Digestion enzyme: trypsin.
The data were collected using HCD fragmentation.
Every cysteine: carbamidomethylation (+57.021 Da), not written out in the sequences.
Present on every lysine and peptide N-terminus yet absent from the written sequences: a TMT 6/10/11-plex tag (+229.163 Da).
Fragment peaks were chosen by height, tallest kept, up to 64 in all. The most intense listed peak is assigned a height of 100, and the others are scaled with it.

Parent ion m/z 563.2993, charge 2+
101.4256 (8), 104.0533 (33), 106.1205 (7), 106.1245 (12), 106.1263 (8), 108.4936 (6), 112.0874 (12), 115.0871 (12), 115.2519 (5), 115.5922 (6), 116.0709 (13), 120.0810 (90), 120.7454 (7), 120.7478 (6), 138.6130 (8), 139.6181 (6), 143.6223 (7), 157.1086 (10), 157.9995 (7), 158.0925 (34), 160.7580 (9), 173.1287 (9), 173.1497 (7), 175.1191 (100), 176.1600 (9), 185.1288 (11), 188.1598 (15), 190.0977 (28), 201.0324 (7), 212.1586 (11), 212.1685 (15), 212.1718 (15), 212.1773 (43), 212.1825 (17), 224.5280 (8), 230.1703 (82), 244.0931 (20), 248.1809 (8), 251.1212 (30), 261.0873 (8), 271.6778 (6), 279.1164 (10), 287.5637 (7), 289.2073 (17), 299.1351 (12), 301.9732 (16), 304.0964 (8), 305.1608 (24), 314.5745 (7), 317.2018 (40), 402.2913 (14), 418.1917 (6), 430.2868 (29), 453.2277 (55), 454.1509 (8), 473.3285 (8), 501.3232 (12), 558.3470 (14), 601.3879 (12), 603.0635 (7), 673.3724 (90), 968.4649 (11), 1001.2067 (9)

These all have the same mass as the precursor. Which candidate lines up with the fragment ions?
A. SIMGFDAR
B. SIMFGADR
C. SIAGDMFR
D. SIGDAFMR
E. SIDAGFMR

C, namely SIAGDMFR. The counts of b and y ions that match are 3 for A, 3 for B, 7 for C, 5 for D and 5 for E.

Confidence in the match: confident
Labelled peaks:
m/z 175.1191: y1
m/z 673.3724: b5
m/z 120.0810: imm(F)
m/z 230.1703: cleaved tag
m/z 453.2277: y3
m/z 317.2018: b1
m/z 158.0925: y1-17
m/z 104.0533: imm(M)
m/z 251.1212: internal MF-28
m/z 430.2868: b2
m/z 305.1608: y2-17
m/z 244.0931: internal AGD
m/z 289.2073: a1
m/z 402.2913: a2
m/z 558.3470: b4
m/z 112.0874: imm(R-17)
m/z 501.3232: b3
m/z 185.1288: internal IA
m/z 157.1086: y1-18
m/z 279.1164: internal MF
m/z 473.3285: a3
m/z 304.0964: internal GDM